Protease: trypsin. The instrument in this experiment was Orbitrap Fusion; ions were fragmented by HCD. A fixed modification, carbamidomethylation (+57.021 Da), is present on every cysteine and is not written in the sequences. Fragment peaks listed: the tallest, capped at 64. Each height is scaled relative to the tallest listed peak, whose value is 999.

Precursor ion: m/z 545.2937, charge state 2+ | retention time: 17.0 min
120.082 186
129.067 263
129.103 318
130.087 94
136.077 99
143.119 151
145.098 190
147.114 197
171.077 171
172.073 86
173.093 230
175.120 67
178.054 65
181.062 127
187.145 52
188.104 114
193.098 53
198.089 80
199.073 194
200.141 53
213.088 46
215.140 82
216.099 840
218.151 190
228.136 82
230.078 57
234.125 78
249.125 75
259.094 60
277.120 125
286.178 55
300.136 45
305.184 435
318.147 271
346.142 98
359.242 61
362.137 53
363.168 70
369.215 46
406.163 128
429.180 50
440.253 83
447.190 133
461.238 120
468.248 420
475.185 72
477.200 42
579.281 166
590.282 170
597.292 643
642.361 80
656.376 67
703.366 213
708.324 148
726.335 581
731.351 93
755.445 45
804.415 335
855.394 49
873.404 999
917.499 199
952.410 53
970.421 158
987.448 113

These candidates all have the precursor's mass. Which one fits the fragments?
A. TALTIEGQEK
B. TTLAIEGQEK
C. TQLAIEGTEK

Best fit: A

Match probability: 99%
Ions assigned: 129.103 y1-H2O, 130.087 y1-NH3, 145.098 a2, 147.114 y1, 173.093 b2, 286.178 b3, 369.215 b4-H2O, 461.238 y4, 590.282 y5, 703.366 y6, 804.415 y7, 917.499 y8